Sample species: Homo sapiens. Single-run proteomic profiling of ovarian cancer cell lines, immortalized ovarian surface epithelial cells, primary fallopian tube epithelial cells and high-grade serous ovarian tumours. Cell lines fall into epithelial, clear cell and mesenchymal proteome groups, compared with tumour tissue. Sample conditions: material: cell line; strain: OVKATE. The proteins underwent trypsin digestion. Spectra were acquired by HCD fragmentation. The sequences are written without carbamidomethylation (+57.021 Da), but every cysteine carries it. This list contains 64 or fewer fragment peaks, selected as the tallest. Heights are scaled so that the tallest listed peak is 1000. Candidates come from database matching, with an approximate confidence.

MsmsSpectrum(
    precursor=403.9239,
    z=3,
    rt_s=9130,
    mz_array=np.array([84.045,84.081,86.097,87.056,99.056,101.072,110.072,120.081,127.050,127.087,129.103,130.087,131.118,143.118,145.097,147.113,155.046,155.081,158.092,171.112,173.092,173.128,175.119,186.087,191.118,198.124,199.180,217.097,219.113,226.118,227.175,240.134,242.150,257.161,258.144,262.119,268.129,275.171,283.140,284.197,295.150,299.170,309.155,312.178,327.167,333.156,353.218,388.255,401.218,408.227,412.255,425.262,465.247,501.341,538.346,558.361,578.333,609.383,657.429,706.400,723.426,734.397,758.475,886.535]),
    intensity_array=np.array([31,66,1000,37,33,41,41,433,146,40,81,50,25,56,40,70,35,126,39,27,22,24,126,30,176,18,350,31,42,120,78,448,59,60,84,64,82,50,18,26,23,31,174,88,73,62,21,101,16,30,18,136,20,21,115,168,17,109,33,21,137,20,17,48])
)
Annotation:
147.113	y1 +K
275.171	y2 +Q
388.255	y3 +L
501.341	y4 +L
558.361	y5 +G
657.429	y6 +V
758.475	y7 +T
886.535	y9 +GA
227.175	b2 +LI
129.103	y1-18
130.087	y1-17
257.161	y2-18
258.144	y2-17
199.180	a2
226.118	internal-PGA
284.197	internal-GLL
327.167	internal-PGAT
412.255	internal-GLLQ
84.045	imm. Q-17
84.081	imm. K-17
86.097	imm. L/I
101.072	imm. Q
Assignment: LIPGATVGLLQK - 99%
Elemental formula: C56H100N14O15; Calculated mass: 1208.7493 Da; Precursor error: +0.5 ppm; Bonds covered: 9 of 11; Source protein: Integrin beta-6 (ITGB6, P18564); Residues: 344-355; Organism: Homo sapiens; Neutral mass: 1208.750 Da